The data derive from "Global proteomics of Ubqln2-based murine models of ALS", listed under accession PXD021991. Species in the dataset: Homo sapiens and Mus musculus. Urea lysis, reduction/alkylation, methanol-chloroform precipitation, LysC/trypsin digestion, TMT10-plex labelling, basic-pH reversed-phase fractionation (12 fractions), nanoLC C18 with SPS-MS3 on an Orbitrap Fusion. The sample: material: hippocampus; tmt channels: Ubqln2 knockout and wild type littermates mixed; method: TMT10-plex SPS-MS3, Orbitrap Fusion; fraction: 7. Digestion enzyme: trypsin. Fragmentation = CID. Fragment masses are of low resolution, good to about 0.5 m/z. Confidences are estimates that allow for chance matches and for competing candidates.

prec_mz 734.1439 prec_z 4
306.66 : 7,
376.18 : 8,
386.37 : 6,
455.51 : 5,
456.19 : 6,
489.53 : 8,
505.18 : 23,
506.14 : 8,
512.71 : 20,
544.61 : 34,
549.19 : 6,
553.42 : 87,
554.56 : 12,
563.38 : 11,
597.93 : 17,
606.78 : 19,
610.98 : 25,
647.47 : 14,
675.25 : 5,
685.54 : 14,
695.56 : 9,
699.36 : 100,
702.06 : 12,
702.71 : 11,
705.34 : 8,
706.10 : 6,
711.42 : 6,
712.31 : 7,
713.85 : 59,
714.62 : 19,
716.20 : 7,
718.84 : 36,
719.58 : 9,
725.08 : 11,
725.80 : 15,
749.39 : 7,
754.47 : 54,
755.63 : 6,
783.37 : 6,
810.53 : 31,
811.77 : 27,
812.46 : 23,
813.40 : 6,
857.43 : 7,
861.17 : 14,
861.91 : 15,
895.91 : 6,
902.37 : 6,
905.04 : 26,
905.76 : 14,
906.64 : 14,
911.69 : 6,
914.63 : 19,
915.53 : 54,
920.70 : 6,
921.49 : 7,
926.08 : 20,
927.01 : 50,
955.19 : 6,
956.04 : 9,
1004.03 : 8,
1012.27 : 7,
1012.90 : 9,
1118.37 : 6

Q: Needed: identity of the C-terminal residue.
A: Lysine, K.

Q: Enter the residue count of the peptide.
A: It has 20 residues.

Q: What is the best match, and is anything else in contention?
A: [+229.1629]-RPEAVQNTSVDASEDQK[+229.1629]DEK[+229.1629]
Confidence: 99%
Other candidates: none found

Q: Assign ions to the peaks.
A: 553.42 (y5²⁺); 713.85 (b11²⁺); 754.47 (y9²⁺ or a5); 718.84 (y8²⁺); 810.53 (b18³⁺); 905.04 (y12²⁺); 610.98 (y6²⁺); 505.18 (y2); 512.71 (b7²⁺); 606.78 (b9²⁺); 861.91 (y11²⁺); 647.47 (b10-H2O²⁺); 563.38 (b8²⁺); 1012.90 (y14²⁺); 376.18 (y1); 489.53 (y4²⁺); 506.14 (y2 iso1); 749.39 (b12²⁺); 306.66 (b3²⁺); 857.43 (b14²⁺); 386.37 (b1)

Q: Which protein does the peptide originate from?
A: cGMP-dependent 3',5'-cyclic phosphodiesterase (Pde2a, Q922S4, Mus musculus), residues 196 to 215; the same sequence is also encoded elsewhere (other genes: 1).

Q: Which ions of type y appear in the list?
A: y1, y2, y4, y5, y6, y8, y11, y12 and y14.